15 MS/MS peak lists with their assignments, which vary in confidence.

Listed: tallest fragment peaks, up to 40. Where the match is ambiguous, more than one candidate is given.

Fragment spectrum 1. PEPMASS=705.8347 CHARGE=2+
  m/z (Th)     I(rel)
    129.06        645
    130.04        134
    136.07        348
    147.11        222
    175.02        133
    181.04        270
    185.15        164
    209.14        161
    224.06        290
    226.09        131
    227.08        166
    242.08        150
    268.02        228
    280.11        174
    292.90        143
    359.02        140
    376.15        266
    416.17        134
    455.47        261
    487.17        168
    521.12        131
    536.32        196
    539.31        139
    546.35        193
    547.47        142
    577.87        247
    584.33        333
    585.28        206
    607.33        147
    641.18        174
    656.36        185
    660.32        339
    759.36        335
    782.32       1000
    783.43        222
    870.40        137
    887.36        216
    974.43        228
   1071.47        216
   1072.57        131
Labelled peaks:
| m/z | ion |
|---|---|
| 147.11 | y1 +K |
| 376.15 | y4 +TGA |
| 546.35 | y6 +GI |
| 660.32 | y7 +N |
| 759.36 | y8 +V |
| 887.36 | y9 +Q |
| 974.43 | y10 +S |
| 1071.47 | y11 +P |
| 536.32 | y11^2 |
| 129.06 | y1-H2O |
| 870.40 | y9-NH3 |
| 577.87 | y12-H3PO4^2 |
| 242.08 | b3-H3PO4 |
| 1072.57 | y11 iso1 |
Best candidate: AST[Phospho]PSQVNGITGAK
Chance of being right: 0.75
Other contenders: AS[Phospho]TPSQVNGITGAK (0.20)
Positional isomers that this scan does not fully resolve.

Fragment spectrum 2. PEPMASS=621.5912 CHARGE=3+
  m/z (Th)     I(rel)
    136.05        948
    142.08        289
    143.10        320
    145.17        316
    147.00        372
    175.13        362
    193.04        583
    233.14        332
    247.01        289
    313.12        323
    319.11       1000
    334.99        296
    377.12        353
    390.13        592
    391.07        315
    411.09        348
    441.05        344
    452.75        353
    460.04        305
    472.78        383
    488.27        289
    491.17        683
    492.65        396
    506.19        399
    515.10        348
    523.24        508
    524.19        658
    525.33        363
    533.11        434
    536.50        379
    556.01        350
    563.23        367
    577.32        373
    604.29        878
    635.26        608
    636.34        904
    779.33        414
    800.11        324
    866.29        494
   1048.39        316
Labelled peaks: none made
Best candidate: no reliable match

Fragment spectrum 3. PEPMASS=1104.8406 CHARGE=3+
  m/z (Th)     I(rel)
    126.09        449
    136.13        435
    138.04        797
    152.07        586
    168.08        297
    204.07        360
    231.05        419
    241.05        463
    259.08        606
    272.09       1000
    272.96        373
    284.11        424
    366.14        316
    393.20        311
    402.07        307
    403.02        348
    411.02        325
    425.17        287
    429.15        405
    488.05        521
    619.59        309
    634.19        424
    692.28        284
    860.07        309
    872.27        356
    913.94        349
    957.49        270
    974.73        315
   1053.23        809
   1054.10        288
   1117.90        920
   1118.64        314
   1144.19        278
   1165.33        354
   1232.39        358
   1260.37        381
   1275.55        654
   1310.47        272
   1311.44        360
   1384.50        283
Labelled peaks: none made
Best candidate: no reliable match

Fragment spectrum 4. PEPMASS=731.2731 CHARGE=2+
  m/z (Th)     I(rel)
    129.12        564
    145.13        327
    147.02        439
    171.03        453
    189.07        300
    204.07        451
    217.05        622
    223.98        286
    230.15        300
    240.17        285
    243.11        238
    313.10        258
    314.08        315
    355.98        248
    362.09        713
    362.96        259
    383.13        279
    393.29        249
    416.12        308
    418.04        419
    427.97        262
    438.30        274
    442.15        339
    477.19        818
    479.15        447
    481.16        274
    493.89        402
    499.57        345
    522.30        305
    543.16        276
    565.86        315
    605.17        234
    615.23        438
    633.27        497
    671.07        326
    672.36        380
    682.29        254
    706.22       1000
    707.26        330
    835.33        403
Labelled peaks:
| m/z | ion |
|---|---|
| 147.02 | y1 +K |
| 362.09 | y3 +SQ |
| 477.19 | y4 +D |
| 605.17 | y5 +Q |
| 706.22 | y6 +T |
| 835.33 | y7 +E |
| 565.86 | y9^2 +S[Phospho]Q |
| 217.05 | b2 +TD |
| 129.12 | y1-H2O |
| 314.08 | b3-H2O |
| 481.16 | b4-H2O |
| 189.07 | a2 |
| 682.29 | precursor-H3PO4^2 |
| 707.26 | y6 iso1 |
Best candidate: TDDS[Phospho]QETQDSQK
Chance of being right: 0.90
Other contenders: T[Phospho]DDSQETQDSQK (0.05)
Positional isomers that this scan does not fully resolve.

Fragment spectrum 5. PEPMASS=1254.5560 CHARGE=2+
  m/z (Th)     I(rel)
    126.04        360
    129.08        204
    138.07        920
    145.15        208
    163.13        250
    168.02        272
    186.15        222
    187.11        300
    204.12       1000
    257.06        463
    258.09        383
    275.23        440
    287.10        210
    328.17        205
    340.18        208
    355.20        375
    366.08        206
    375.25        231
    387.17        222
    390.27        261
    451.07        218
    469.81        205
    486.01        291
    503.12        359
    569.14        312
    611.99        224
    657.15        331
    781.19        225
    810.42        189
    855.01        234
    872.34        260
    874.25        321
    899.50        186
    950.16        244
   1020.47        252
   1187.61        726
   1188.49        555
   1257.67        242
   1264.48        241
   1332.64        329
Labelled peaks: none made
Best candidate: no confident match

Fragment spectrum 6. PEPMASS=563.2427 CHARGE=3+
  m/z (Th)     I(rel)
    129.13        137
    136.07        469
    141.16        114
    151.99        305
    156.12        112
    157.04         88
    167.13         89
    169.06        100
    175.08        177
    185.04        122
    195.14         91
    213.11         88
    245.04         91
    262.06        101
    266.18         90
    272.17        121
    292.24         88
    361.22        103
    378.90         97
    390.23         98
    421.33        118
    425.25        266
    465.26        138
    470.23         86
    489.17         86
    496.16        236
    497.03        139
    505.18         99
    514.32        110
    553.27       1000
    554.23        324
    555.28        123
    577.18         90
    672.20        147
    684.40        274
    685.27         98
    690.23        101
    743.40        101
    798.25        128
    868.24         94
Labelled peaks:
| m/z | ion |
|---|---|
| 175.08 | y1 +R |
| 262.06 | y2 +S |
| 425.25 | y3 +Y |
| 213.11 | y3^2 |
| 496.16 | y4 +A |
| 553.27 | y5 +G |
| 684.40 | y6 +M |
| 798.25 | y7 +N |
| 292.24 | b2 +KY |
| 690.23 | b6 |
| 245.04 | y2-NH3 |
| 361.22 | b3-H3PO4 |
| 505.18 | b5-H3PO4 |
| 672.20 | b6-H2O |
| 136.07 | immonium Y |
| 554.23 | y5 iso1 |
| 685.27 | y6 iso1 |
Best candidate: KYS[Phospho]GSSLSNMGAYSR
Chance of being right: 0.50
Other contenders: KYSGSS[Phospho]LSNMGAYSR (0.25); KYSGS[Phospho]SLSNMGAYSR (0.25)
Positional isomers that this scan does not fully resolve.

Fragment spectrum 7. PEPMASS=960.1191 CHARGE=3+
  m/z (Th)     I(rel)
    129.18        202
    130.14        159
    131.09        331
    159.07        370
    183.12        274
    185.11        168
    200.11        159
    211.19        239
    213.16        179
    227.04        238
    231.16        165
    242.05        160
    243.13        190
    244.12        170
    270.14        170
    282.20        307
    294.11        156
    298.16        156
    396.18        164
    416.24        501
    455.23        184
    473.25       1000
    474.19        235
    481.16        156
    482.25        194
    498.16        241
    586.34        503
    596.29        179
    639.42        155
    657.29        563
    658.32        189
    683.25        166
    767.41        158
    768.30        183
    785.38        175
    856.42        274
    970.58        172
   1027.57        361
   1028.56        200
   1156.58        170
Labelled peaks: none made
Best candidate: unassigned

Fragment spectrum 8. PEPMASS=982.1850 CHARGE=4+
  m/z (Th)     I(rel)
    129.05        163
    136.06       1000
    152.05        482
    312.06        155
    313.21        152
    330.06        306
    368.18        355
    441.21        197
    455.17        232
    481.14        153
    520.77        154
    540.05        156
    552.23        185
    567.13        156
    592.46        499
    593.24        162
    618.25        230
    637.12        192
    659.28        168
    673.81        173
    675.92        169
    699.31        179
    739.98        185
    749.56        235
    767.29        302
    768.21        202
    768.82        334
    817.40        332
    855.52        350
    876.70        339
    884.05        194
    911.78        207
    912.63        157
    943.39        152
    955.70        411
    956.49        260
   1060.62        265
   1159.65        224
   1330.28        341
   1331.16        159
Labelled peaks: none made
Best candidate: unassigned

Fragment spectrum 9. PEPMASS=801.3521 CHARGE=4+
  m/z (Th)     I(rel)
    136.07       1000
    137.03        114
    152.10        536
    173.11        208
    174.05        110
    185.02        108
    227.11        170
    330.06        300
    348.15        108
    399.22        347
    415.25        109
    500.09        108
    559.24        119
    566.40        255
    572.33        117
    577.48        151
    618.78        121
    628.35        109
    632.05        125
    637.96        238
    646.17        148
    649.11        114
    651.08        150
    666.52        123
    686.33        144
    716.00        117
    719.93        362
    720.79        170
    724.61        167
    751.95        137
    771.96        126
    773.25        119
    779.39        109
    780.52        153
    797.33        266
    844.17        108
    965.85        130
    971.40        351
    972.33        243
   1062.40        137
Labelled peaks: none made
Best candidate: unassigned

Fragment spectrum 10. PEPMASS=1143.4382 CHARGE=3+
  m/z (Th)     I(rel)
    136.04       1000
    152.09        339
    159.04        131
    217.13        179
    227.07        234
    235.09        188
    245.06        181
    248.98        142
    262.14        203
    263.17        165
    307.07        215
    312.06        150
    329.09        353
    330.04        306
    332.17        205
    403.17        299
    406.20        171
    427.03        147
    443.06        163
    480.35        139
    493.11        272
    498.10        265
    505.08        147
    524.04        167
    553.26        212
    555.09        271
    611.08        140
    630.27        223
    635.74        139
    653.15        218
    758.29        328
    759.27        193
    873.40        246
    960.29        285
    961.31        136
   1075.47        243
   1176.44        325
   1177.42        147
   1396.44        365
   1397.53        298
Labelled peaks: none made
Best candidate: no confident match

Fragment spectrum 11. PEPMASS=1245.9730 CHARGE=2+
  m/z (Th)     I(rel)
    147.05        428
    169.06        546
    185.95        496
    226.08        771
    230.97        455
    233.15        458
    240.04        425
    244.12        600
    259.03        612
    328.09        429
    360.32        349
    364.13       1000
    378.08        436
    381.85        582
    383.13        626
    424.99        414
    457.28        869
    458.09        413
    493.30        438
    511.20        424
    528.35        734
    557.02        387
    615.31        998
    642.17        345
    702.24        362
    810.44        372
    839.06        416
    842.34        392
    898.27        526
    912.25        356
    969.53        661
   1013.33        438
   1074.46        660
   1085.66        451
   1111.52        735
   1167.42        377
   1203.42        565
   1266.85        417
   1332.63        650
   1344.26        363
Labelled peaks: none made
Best candidate: none found

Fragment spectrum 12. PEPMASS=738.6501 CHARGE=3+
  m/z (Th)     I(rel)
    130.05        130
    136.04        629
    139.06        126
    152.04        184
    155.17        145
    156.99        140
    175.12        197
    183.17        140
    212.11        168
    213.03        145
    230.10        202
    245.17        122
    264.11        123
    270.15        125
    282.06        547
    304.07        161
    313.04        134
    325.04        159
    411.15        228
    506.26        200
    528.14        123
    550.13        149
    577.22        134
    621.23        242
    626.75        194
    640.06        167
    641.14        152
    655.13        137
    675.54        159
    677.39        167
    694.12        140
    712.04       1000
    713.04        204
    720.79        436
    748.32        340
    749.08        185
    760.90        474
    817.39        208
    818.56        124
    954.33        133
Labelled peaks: none made
Best candidate: no peptide assigned

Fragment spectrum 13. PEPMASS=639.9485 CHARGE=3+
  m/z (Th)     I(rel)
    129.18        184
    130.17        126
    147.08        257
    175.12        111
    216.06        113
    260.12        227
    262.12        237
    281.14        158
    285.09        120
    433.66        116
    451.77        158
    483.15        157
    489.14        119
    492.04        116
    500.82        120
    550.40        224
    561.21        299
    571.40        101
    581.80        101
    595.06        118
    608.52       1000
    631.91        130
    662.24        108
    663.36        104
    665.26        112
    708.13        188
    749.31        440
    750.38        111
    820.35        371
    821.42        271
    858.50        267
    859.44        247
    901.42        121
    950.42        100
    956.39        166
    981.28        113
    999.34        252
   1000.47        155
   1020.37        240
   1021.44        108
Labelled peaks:
| m/z | ion |
|---|---|
| 175.12 | y1 +R |
| 262.12 | y2 +S |
| 561.21 | y5 +PSD |
| 281.14 | y5^2 |
| 662.24 | y6 +T |
| 749.31 | y7 +S |
| 820.35 | y8 +A |
| 285.09 | b2 +RQ |
| 999.34 | b9 |
| 665.26 | b6-H2O |
| 500.82 | b10-H3PO4^2 |
| 901.42 | y9-H2O or b9-H3PO4 |
| 750.38 | y7 iso1 |
Best candidate: RQS[Phospho]SGSTTNVASTPSDSR
Chance of being right: 0.35
Other contenders: RQSS[Phospho]GSTTNVASTPSDSR (0.35); RQSSGS[Phospho]TTNVASTPSDSR (0.15); RQSSGST[Phospho]TNVASTPSDSR (0.05)
Positional isomers that this scan does not fully resolve.

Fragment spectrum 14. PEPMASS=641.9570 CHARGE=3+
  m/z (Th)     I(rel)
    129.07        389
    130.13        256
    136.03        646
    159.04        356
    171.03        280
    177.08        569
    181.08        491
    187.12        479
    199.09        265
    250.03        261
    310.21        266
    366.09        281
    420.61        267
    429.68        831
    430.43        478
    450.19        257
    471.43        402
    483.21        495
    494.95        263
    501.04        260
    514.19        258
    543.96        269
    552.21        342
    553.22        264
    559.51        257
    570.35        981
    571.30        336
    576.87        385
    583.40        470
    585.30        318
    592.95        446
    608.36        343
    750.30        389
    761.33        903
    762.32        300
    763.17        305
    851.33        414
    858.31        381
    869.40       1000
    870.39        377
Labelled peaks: none made
Best candidate: none found

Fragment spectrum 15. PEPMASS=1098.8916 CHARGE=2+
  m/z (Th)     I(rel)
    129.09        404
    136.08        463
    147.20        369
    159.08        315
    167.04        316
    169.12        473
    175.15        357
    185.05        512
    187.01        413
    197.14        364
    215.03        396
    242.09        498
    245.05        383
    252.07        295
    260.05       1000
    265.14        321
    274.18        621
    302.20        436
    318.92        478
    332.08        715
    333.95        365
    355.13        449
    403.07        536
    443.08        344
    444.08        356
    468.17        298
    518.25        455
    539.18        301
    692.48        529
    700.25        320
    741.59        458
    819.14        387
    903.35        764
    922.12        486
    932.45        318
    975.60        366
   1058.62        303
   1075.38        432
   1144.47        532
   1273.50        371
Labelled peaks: none made
Best candidate: no reliable match

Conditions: The sample material stems from Mus musculus. Instrument of acquisition: Orbitrap Fusion Lumos. Expect fragment mass errors of up to 0.5 m/z.